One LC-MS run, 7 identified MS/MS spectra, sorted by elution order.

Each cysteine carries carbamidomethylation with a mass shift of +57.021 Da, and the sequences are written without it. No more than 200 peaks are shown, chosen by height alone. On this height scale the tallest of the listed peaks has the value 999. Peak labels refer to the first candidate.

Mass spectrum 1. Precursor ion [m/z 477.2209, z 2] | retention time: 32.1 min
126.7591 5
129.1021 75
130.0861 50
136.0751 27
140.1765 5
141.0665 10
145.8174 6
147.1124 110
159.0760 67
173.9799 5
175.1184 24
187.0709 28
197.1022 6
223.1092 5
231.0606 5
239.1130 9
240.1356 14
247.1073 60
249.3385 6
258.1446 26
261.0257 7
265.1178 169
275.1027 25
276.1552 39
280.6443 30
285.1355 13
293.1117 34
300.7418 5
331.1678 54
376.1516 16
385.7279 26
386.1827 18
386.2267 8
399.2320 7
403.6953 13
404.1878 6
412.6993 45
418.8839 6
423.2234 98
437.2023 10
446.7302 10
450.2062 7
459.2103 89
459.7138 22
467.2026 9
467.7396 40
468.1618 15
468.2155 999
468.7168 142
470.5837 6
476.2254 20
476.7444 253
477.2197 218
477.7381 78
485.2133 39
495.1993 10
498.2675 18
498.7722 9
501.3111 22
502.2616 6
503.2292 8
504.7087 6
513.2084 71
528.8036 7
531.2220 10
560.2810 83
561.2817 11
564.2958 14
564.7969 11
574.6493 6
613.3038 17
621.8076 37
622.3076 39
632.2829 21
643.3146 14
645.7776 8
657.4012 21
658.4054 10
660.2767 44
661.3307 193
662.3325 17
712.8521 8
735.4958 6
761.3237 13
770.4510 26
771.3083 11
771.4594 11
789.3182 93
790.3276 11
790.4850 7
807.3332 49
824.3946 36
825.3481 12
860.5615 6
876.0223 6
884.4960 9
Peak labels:
m/z 129.10: y1-H2O
m/z 130.09: y1-NH3
m/z 136.08: immonium Y
m/z 147.11: y1
m/z 239.11: internal TH
m/z 258.14: y2-H2O
m/z 265.12: a2
m/z 275.10: b2-H2O
m/z 276.16: y2
m/z 280.64: y4²⁺
m/z 285.14: internal HF
m/z 293.11: b2
m/z 331.17: y5²⁺
m/z 376.15: b3-H2O
m/z 386.18: internal THF
m/z 403.70: y6-H2O²⁺
m/z 404.19: y6-NH3²⁺
m/z 412.70: y6²⁺
m/z 423.22: y3
m/z 468.22: precursor-H2O²⁺
m/z 468.72: precursor-H2O²⁺ iso1
m/z 477.22: precursor²⁺
m/z 513.21: b4-H2O
m/z 531.22: b4
m/z 560.28: y4
m/z 561.28: y4 iso1
m/z 643.31: y5-H2O
m/z 660.28: b5-H2O
m/z 661.33: y5
m/z 662.33: y5 iso1
m/z 789.32: b6-H2O
m/z 790.33: b6-H2O iso1
m/z 807.33: b6
m/z 824.39: y6
Sequence: EYTHFEK (99%)
Mass error: -1.9 ppm | Matched intensity: 69% | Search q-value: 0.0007

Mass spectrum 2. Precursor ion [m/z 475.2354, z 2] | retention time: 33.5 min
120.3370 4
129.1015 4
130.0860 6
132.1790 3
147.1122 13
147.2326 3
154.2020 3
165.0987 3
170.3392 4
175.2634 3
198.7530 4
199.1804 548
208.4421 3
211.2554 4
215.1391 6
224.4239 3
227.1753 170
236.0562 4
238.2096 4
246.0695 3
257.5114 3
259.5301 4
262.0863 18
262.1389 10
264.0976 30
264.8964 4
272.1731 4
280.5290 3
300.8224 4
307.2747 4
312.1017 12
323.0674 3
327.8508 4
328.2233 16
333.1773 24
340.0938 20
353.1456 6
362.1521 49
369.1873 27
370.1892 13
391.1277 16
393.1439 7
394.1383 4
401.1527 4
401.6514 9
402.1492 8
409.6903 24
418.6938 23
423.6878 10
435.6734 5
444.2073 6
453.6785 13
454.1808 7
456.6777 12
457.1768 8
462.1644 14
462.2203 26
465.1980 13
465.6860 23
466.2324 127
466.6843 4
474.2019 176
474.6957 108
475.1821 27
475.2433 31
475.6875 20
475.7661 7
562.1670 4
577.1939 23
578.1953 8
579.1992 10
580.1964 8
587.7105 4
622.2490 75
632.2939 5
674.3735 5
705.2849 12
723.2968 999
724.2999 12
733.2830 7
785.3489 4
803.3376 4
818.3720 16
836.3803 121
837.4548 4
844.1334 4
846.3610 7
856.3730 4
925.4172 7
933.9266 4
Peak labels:
m/z 129.10: y1-H2O
m/z 130.09: y1-NH3
m/z 147.11: y1
m/z 199.18: a2
m/z 215.14: internal IT
m/z 227.18: b2
m/z 262.09: internal TC
m/z 262.14: y2
m/z 328.22: b3
m/z 333.18: y3
m/z 353.15: y6-H2O²⁺
m/z 362.15: y6²⁺
m/z 391.13: internal TCE
m/z 409.69: y7-H2O²⁺
m/z 418.69: y7²⁺
m/z 444.21: y4-H2O
m/z 462.16: internal TCEA
m/z 462.22: y4
m/z 466.23: precursor-H2O²⁺
m/z 622.25: y5
m/z 705.28: y6-H2O
m/z 723.30: y6
m/z 724.30: y6 iso1
m/z 785.35: b7-H2O
m/z 818.37: y7-H2O
m/z 836.38: y7
Sequence: LITCEADK (99%)
Mass error: -2.5 ppm | Matched intensity: 75% | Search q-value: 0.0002

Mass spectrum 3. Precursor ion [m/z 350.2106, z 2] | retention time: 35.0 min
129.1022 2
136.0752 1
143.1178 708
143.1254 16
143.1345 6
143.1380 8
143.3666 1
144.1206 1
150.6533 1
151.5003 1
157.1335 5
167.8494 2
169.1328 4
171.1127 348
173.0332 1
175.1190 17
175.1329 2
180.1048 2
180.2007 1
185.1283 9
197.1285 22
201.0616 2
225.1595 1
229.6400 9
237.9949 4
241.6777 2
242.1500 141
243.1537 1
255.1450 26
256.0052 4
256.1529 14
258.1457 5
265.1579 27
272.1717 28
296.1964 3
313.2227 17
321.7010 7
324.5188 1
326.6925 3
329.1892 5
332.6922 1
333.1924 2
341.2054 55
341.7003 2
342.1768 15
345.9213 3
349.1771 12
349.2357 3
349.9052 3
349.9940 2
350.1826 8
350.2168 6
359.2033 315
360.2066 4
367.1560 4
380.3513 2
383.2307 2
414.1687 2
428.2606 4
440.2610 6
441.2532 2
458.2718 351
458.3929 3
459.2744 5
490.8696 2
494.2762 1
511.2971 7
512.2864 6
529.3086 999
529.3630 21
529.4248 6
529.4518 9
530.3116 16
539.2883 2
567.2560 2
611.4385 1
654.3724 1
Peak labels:
m/z 143.12: a2
m/z 157.13: internal LA-CO
m/z 171.11: b2
m/z 175.12: y1
m/z 185.13: internal LA
m/z 229.64: y4²⁺
m/z 242.15: b3
m/z 243.15: b3 iso1
m/z 255.15: y2-NH3
m/z 256.15: y5-H2O²⁺
m/z 258.15: internal AVS
m/z 265.16: y5²⁺
m/z 272.17: y2
m/z 321.70: y6²⁺
m/z 341.21: precursor-H2O²⁺
m/z 341.70: precursor-NH3²⁺
m/z 342.18: y3-NH3
m/z 359.20: y3
m/z 360.21: y3 iso1
m/z 440.26: y4-H2O
m/z 458.27: y4
m/z 459.27: y4 iso1
m/z 511.30: y5-H2O
m/z 512.29: y5-NH3
m/z 529.31: y5
Sequence: GLAVSPR (99%)
Mass error: -1.3 ppm | Matched intensity: 93% | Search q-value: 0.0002

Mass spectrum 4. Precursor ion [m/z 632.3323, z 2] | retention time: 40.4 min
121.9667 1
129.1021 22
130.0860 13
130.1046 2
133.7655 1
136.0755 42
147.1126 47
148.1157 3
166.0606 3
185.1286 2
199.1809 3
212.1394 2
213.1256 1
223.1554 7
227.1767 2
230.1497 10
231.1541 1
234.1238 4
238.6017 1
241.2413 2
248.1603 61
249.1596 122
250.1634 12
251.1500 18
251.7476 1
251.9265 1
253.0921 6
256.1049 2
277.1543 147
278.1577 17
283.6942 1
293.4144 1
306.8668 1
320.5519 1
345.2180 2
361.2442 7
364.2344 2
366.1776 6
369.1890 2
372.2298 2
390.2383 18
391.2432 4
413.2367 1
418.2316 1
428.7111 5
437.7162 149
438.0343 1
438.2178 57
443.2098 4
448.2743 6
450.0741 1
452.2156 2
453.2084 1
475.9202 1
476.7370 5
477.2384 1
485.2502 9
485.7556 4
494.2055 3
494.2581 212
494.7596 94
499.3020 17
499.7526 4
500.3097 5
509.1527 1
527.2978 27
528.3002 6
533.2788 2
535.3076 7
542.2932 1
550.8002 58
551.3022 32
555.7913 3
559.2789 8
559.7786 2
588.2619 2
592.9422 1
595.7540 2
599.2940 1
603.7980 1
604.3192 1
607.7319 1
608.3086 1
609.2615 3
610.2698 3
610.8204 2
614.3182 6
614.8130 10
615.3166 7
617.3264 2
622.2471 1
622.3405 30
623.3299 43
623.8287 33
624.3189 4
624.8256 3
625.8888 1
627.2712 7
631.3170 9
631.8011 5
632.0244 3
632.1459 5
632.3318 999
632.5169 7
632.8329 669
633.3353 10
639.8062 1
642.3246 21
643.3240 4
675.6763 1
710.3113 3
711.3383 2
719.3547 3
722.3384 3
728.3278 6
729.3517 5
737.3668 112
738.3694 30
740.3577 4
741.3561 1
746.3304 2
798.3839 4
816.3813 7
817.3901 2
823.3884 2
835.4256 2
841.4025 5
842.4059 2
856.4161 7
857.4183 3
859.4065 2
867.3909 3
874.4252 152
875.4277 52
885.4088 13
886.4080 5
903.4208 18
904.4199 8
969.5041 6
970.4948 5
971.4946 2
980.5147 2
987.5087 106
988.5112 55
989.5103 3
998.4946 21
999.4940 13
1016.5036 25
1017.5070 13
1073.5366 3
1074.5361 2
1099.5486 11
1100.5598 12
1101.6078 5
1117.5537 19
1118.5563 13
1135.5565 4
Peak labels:
m/z 129.10: y1-H2O
m/z 130.09: y1-NH3
m/z 130.10: y1-H2O iso1
m/z 136.08: immonium Y
m/z 147.11: y1
m/z 148.12: y1 iso1
m/z 199.18: internal LL-CO
m/z 223.16: internal LH-CO
m/z 227.18: internal LL
m/z 230.15: y2-H2O
m/z 231.15: y2-H2O iso1
m/z 248.16: y2
m/z 249.16: a2
m/z 250.16: a2 iso1
m/z 251.15: internal LH
m/z 253.09: internal HD
m/z 277.15: b2
m/z 278.16: b2 iso1
m/z 361.24: y3
m/z 364.23: internal LLH
m/z 366.18: internal LHD
m/z 369.19: y7²⁺
m/z 372.23: b3-H2O
m/z 390.24: b3
m/z 391.24: b3 iso1
m/z 428.71: y8-H2O²⁺
m/z 437.72: y8²⁺
m/z 438.22: y8²⁺ iso1
m/z 443.21: b8-H2O²⁺
m/z 448.27: y4
m/z 452.22: b8²⁺
m/z 453.21: internal LHDS
m/z 485.25: y9-H2O²⁺
m/z 485.76: y9-H2O²⁺ iso1
m/z 494.26: y9²⁺
m/z 494.76: y9²⁺ iso1
m/z 499.30: a4
m/z 499.75: b9-H2O²⁺
m/z 500.31: a4 iso1
m/z 527.30: b4
m/z 528.30: b4 iso1
m/z 535.31: y5
m/z 550.80: y10²⁺
m/z 551.30: y10²⁺ iso1
m/z 559.28: b10²⁺
m/z 559.78: b10²⁺ iso1
m/z 622.34: y6
m/z 623.33: precursor-H2O²⁺
m/z 623.83: precursor-H2O²⁺ iso1
m/z 624.32: b5-H2O
m/z 632.33: precursor²⁺
m/z 632.83: precursor²⁺ iso1
m/z 633.34: precursor²⁺ iso2
m/z 642.32: b5
m/z 643.32: b5 iso1
m/z 711.34: b6-H2O
m/z 719.35: y7-H2O
m/z 729.35: b6
m/z 737.37: y7
m/z 738.37: y7 iso1
m/z 798.38: b7-H2O
m/z 816.38: b7
m/z 817.39: b7 iso1
m/z 856.42: y8-H2O
m/z 857.42: y8-H2O iso1
m/z 874.43: y8
m/z 875.43: a8
m/z 885.41: b8-H2O
m/z 886.41: b8-H2O iso1
m/z 903.42: b8
m/z 904.42: b8 iso1
m/z 969.50: y9-H2O
m/z 987.51: y9
m/z 988.51: a9
m/z 989.51: a9 iso1
m/z 998.49: b9-H2O
m/z 999.49: b9-H2O iso1
m/z 1016.50: b9
m/z 1017.51: b9 iso1
m/z 1099.55: b10-H2O
m/z 1100.56: b10-H2O iso1
m/z 1117.55: b10
m/z 1118.56: b10 iso1
Sequence: YLLHDSSSLTK (99%)
Mass error: -0.5 ppm | Matched intensity: 95% | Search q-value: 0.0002

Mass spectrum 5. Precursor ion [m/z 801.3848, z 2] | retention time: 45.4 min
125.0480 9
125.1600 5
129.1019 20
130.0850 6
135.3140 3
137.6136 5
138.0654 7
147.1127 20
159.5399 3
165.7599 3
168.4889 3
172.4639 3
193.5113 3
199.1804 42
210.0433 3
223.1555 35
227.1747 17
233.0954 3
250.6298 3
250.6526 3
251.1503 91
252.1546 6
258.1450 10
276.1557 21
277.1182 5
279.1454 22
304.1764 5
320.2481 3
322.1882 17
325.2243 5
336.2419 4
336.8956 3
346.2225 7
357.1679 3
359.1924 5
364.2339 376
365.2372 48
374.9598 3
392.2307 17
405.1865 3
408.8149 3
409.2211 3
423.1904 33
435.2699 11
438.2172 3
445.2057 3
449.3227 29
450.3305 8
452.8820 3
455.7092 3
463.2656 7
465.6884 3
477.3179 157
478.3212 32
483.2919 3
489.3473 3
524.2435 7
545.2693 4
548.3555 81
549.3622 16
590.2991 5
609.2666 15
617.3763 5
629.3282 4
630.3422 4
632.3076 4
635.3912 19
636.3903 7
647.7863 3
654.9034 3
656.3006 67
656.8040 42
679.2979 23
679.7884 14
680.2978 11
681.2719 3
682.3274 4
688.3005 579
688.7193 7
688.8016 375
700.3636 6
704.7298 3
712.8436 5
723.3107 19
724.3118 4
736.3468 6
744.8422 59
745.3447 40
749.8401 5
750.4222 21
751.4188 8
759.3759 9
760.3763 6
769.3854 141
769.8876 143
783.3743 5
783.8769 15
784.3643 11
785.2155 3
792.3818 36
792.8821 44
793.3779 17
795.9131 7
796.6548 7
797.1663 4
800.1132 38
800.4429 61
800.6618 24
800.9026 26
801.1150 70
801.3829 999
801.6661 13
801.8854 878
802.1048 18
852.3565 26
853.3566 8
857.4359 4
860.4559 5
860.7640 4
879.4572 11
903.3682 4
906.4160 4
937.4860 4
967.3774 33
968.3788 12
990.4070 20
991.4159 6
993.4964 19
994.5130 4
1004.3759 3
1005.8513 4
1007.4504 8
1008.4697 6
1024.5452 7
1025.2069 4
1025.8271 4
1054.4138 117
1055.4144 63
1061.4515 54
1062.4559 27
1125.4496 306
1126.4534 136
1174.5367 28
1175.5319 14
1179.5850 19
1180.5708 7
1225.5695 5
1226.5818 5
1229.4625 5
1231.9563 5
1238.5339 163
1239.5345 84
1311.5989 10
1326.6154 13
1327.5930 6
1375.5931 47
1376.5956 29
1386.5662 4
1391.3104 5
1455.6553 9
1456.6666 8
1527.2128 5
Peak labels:
m/z 129.10: y1-H2O
m/z 130.09: y1-NH3
m/z 147.11: y1
m/z 199.18: a2
m/z 223.16: internal IH-CO
m/z 227.17: b2
m/z 251.15: internal IH
m/z 252.15: internal IH iso1
m/z 258.15: y2-H2O
m/z 276.16: y2
m/z 322.19: internal HIA
m/z 336.24: a3
m/z 346.22: b3-H2O
m/z 359.19: y3-CH4SO
m/z 364.23: b3
m/z 365.24: b3 iso1
m/z 409.22: internal HIAS
m/z 423.19: y3
m/z 435.27: internal IHIA
m/z 449.32: a4
m/z 450.33: a4 iso1
m/z 477.32: b4
m/z 478.32: b4 iso1
m/z 545.27: y4-CH4SO
m/z 548.36: b5
m/z 549.36: b5 iso1
m/z 609.27: y4
m/z 617.38: b6-H2O
m/z 635.39: b6
m/z 636.39: b6 iso1
m/z 656.30: y11-CH4SO²⁺
m/z 656.80: y11-CH4SO²⁺ iso1
m/z 679.30: y11-H2O²⁺
m/z 679.79: y11-NH3²⁺
m/z 688.30: y11²⁺
m/z 688.80: y11²⁺ iso1
m/z 712.84: y12-CH4SO²⁺
m/z 723.31: y5
m/z 724.31: y5 iso1
m/z 744.84: y12²⁺
m/z 745.34: y12²⁺ iso1
m/z 769.39: precursor-CH4SO²⁺
m/z 769.89: precursor-CH4SO²⁺ iso1
m/z 792.38: precursor-H2O²⁺
m/z 792.88: precursor-H2O²⁺ iso1
m/z 793.38: precursor-H2O²⁺ iso2
m/z 801.38: precursor²⁺
m/z 801.89: precursor²⁺ iso1
m/z 852.36: y6
m/z 853.36: y6 iso1
m/z 879.46: b8
m/z 967.38: y7
m/z 968.38: y7 iso1
m/z 993.50: b9
m/z 1054.41: y8
m/z 1055.41: y8 iso1
m/z 1061.45: y9-CH4SO
m/z 1062.46: y9-CH4SO iso1
m/z 1125.45: y9
m/z 1126.45: y9 iso1
m/z 1174.54: y10-CH4SO
m/z 1175.53: y10-CH4SO iso1
m/z 1179.59: b10
m/z 1238.53: y10
m/z 1239.53: y10 iso1
m/z 1311.60: y11-CH4SO
m/z 1326.62: b11
m/z 1375.59: y11
m/z 1376.60: y11 iso1
m/z 1455.66: b12
m/z 1456.67: b12 iso1
Sequence: IIHIASDENWM[Oxidation]EK (99%)
Mass error: -0.3 ppm | Matched intensity: 89% | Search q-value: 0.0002

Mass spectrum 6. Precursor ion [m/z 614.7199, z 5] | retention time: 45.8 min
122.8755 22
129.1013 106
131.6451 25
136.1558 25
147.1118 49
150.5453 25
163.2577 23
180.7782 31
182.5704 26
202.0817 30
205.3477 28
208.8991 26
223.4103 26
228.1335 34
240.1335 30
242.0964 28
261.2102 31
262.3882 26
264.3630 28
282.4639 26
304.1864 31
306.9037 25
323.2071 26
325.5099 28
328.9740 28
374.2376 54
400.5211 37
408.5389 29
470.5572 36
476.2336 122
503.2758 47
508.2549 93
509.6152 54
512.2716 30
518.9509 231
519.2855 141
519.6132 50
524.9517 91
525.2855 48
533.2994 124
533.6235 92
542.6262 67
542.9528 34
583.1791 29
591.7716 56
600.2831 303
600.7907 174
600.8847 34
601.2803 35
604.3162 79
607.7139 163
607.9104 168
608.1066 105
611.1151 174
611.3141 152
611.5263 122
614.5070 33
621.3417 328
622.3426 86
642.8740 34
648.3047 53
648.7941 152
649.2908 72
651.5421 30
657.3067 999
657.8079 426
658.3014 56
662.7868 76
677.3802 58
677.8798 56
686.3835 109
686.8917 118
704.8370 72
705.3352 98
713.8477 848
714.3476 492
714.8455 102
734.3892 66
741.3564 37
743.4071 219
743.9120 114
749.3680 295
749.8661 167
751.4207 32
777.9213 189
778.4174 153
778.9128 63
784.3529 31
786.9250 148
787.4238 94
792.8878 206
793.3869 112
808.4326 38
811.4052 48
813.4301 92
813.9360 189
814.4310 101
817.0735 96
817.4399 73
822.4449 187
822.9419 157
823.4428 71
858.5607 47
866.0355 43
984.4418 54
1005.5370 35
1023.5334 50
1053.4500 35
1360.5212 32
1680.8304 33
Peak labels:
m/z 129.10: y1-H2O
m/z 147.11: y1
m/z 202.08: internal SN
m/z 228.13: internal LN
m/z 374.24: y3
m/z 400.52: y10³⁺
m/z 476.23: y12³⁺
m/z 503.28: y4
m/z 508.25: b4
m/z 524.95: b14³⁺
m/z 525.29: b14³⁺ iso1
m/z 591.77: y10-NH3²⁺
m/z 600.28: y10²⁺
m/z 604.32: b5-NH3
m/z 611.12: precursor-H2O⁵⁺
m/z 611.31: precursor-NH3⁵⁺
m/z 621.34: b5
m/z 622.34: b5 iso1
m/z 642.87: b11²⁺
m/z 648.30: y11-H2O²⁺
m/z 648.79: y11-NH3²⁺
m/z 649.29: y11-NH3²⁺ iso1
m/z 657.31: y11²⁺
m/z 657.81: y11²⁺ iso1
m/z 677.38: b12-H2O²⁺
m/z 677.88: b12-H2O²⁺ iso1
m/z 686.38: b12²⁺
m/z 704.84: y12-H2O²⁺
m/z 705.34: y12-NH3²⁺
m/z 713.85: y12²⁺
m/z 714.35: y12²⁺ iso1
m/z 714.85: y12²⁺ iso2
m/z 734.39: b13-H2O²⁺
m/z 743.41: b13²⁺
m/z 743.91: b13²⁺ iso1
m/z 749.37: y13²⁺
m/z 749.87: y13²⁺ iso1
m/z 777.92: b14-H2O²⁺
m/z 778.42: b14-H2O²⁺ iso1
m/z 778.91: b14-H2O²⁺ iso2
m/z 786.93: b14²⁺
m/z 787.42: b14²⁺ iso1
m/z 792.89: y14²⁺
m/z 793.39: y14²⁺ iso1
m/z 813.43: b15-H2O²⁺
m/z 813.94: b15-NH3²⁺
m/z 814.43: b15-NH3²⁺ iso1
m/z 817.07: y22³⁺
m/z 822.44: b15²⁺
m/z 822.94: b15²⁺ iso1
m/z 823.44: b15²⁺ iso2
Sequence: KTMFLPVKPLESNSALNSQNEHTEVQK (90%)
Mass error: +1.0 ppm | Matched intensity: 72% | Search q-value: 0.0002

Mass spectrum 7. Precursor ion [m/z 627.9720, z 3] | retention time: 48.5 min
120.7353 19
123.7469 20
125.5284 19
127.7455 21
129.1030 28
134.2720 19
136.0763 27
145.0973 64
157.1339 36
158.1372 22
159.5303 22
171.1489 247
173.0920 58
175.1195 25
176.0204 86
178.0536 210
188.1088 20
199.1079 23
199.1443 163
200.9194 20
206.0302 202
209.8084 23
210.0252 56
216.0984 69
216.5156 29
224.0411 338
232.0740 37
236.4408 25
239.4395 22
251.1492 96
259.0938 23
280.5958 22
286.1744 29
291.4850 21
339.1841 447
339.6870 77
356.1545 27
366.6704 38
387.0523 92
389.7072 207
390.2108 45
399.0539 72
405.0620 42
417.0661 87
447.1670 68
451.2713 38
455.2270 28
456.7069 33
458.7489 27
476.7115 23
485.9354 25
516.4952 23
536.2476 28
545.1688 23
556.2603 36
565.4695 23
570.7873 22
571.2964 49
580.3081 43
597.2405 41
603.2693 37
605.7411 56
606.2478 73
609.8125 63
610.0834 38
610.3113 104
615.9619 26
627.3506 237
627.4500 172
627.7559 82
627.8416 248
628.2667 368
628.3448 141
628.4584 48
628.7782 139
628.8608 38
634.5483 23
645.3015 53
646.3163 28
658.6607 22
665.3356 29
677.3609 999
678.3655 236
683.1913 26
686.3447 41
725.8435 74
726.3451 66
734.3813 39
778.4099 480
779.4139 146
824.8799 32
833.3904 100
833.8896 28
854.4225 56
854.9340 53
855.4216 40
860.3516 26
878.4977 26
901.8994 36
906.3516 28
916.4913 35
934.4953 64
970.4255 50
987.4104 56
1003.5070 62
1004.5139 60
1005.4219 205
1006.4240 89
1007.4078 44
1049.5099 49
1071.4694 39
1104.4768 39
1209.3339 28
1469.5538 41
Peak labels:
m/z 136.08: immonium Y
m/z 171.15: a2
m/z 175.12: y1
m/z 199.11: internal TP
m/z 199.14: b2
m/z 216.10: internal SQ
m/z 232.07: internal CA
m/z 286.17: b3
m/z 339.18: y5²⁺
m/z 339.69: y5²⁺ iso1
m/z 389.71: y6²⁺
m/z 390.21: y6²⁺ iso1
m/z 447.17: internal SQCA
m/z 451.27: y3
m/z 458.75: y8-H2O²⁺
m/z 556.26: b5-H2O
m/z 580.31: y4
m/z 610.31: y11-H2O²⁺
m/z 645.30: b6
m/z 646.32: y12-NH3²⁺
m/z 677.36: y5
m/z 678.37: y5 iso1
m/z 725.84: y13-H2O²⁺
m/z 726.35: y13-H2O²⁺ iso1
m/z 778.41: y6
m/z 779.41: y6 iso1
m/z 833.39: b8
m/z 916.49: y8-H2O
m/z 934.50: y8
m/z 987.41: b10-H2O
m/z 1005.42: b10
m/z 1006.42: b10 iso1
m/z 1049.51: y9
Sequence: VVSQCASTDGVTPEYLR (99%)
Mass error: +0.2 ppm | Matched intensity: 48% | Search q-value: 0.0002

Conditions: Source organism: Schizosaccharomyces pombe. The study asks which proteins associate with the essential fission yeast G-patch protein Cwf28, to place it within the spliceosome. Native Cwf28-containing complexes were isolated by tandem affinity purification from a TAP-tagged strain and identified by LC-MS/MS. Two biological replicates were each measured in technical duplicate, with no control pulldown. Conditions of this sample: strain: h- cwf28-TAP::KanMX4; genotype: Cwf28 C-terminally TAP-tagged; material: tandem affinity purification eluate from cells; treatment: bait: Cwf28-TAP; medium: YE + 5S, 32 °C; extract: tandem affinity purification, tryptic digest. The digesting enzyme was trypsin. The peptide ions were fragmented by HCD; the mass spectrometer was LTQ Orbitrap Elite.